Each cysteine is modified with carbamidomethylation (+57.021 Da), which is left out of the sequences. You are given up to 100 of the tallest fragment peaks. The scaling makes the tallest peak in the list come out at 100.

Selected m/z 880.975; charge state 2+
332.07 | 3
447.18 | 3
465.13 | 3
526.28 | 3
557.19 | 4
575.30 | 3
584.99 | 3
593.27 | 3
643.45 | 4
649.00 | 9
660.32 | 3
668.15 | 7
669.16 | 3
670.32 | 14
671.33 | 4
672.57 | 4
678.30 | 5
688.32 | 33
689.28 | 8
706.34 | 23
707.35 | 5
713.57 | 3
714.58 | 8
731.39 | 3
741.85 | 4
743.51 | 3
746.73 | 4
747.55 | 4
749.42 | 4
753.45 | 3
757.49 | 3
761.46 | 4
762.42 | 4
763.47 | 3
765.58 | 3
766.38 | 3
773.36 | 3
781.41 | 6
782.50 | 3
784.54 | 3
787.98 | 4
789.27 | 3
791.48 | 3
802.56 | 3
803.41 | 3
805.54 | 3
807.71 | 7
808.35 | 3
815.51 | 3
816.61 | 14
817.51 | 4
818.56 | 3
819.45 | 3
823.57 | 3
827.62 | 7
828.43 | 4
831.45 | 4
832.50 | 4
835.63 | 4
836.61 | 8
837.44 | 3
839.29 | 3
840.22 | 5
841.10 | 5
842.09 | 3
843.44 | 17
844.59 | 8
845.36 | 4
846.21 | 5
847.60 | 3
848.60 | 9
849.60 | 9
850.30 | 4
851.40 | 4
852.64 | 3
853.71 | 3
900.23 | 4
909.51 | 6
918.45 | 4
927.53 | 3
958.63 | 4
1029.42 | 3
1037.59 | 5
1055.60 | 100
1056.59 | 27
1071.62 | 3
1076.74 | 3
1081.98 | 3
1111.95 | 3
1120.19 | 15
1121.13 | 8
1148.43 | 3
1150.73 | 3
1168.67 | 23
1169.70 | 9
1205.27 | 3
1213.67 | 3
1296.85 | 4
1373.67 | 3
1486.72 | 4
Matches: {"EGYDKLPDEALAALKK": 0.99}
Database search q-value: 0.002; Measured neutral mass: 1759.935 Da; Residues the ladder does not order: G2-D4, L11-A13
Matched peaks:
  332.07 b3-H2O
  447.18 b4-H2O
  465.13 b4
  575.30 b5-H2O
  593.27 b5
  643.45 y6
  649.00 y12(2+)
  678.30 a6
  688.32 b6-H2O
  706.34 b6
  707.35 b6+i
  714.58 y7
  803.41 b7
  816.61 y15(2+)
  843.44 y8
  844.59 y8+i
  918.45 b8
  958.63 y9
  1029.42 b9-H2O
  1037.59 y10-H2O
  1055.60 y10
  1056.59 y10+i
  1150.73 y11-H2O
  1168.67 y11
  1169.70 y11+i
  1296.85 y12
  1373.67 b13
  1486.72 b14

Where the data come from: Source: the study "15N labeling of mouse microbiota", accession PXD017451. Stool protein extracted with SDS/urea buffer; day 0 light sample spiked 1:1 into each 15N-labelled sample; in-solution trypsin digestion; LC-MS/MS on LTQ Orbitrap Elite. Experimental condition: organism: Mus musculus gut microbiota; material: stool; treatment: 15N-labelled diet; mixture: labelled sample plus unlabelled day 0 reference. Cleaved with trypsin. MS instrument: LTQ Orbitrap Elite | fragmentation: CID. Fragment m/z values are accurate only to about 0.5.